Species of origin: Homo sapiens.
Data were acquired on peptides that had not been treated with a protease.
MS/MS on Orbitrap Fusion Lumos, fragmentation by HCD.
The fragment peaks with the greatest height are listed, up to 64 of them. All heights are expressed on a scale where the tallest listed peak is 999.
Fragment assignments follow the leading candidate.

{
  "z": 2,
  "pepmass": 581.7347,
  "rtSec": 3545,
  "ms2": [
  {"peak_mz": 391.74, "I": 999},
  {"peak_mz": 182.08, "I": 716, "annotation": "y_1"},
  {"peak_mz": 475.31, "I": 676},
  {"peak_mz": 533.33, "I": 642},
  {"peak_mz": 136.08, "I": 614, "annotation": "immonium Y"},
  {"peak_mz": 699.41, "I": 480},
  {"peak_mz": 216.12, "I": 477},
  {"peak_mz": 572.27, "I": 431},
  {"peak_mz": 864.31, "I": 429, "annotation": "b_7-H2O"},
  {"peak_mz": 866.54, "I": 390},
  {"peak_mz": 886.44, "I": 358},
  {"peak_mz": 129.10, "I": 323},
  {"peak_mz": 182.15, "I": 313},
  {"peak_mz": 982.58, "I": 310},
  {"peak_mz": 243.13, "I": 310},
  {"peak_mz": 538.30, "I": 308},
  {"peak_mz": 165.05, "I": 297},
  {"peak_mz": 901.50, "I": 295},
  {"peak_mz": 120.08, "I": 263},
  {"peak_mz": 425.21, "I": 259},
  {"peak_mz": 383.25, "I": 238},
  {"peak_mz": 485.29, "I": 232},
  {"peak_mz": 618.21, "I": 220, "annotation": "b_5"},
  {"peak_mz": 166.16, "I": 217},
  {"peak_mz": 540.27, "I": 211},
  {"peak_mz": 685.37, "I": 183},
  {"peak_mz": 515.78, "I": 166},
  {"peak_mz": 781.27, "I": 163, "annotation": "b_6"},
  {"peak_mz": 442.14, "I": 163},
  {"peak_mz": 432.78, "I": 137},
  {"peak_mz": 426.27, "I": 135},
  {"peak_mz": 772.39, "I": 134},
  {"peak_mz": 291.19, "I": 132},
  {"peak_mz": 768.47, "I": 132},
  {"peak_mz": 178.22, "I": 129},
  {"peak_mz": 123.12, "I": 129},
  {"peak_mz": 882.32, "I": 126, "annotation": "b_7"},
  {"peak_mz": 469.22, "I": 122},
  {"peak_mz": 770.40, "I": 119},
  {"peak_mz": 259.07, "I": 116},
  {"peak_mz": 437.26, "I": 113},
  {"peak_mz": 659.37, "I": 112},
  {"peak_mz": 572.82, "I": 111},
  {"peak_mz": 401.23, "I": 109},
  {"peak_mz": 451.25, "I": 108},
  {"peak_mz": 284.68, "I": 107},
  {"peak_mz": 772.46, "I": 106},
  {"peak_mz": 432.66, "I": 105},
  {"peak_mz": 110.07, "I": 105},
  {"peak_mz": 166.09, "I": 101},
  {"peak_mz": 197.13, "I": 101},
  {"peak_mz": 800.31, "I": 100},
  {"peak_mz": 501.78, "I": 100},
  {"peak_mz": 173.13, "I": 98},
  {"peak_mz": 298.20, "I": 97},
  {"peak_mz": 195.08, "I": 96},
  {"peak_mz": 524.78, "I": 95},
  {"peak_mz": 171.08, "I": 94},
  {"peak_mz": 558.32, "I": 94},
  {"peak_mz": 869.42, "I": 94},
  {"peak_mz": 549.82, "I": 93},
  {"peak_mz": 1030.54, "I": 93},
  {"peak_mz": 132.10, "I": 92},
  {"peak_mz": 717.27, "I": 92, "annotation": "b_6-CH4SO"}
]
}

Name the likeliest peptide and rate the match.
* M[Oxidation]PEDEYTVY (99%)
Probable co-eluting peptide: QM[Oxidation]NSFLSRY (2+), giving 425.21 is y_3, 538.30 is y_4, 685.37 is y_5, 886.44 is y_7